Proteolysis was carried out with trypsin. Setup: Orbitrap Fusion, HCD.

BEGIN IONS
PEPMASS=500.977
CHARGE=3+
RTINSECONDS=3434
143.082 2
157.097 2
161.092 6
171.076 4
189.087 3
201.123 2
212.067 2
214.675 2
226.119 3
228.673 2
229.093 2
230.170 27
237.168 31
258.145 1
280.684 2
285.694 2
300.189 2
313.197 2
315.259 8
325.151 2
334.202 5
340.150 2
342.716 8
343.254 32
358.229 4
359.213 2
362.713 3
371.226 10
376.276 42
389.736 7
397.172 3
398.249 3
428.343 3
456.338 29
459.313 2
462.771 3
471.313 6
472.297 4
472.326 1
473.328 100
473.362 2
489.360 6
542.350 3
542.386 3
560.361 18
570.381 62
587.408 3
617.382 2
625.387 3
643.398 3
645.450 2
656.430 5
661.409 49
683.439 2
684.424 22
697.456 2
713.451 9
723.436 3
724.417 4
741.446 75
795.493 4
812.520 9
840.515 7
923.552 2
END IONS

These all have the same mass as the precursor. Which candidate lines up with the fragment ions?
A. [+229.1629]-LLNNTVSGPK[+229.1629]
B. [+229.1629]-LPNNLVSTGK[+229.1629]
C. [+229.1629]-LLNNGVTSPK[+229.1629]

C = [+229.1629]-LLNNGVTSPK[+229.1629]. Count the b and y ions that match: 8 for A, 2 for B and 12 for C.

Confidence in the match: 99%
Annotated peaks: 376.276 y1+ | 473.328 y2+ | 237.168 y2++ | 560.361 y3+ | 280.684 y3++ | 661.409 y4+ | 343.254 b1+ | 456.338 b2+ | 570.381 b3+ | 684.424 b4+ | 741.446 b5+ | 840.515 b6+ | 542.350 y3-H2O+ | 643.398 y4-H2O+ | 723.436 b5-H2O+ | 724.417 b5-NH3+ | 923.552 b7-H2O+ | 315.259 a1+ | 428.343 a2+ | 542.386 a3+ | 656.430 a4+ | 713.451 a5+ | 812.520 a6+ | 157.097 int(GV) | 161.092 int(TS-CO) | 171.076 int(TS-H2O) | 189.087 int(TS) | 201.123 int(VT) | 229.093 int(NN) | 258.145 int(GVT) | 230.170 intact tag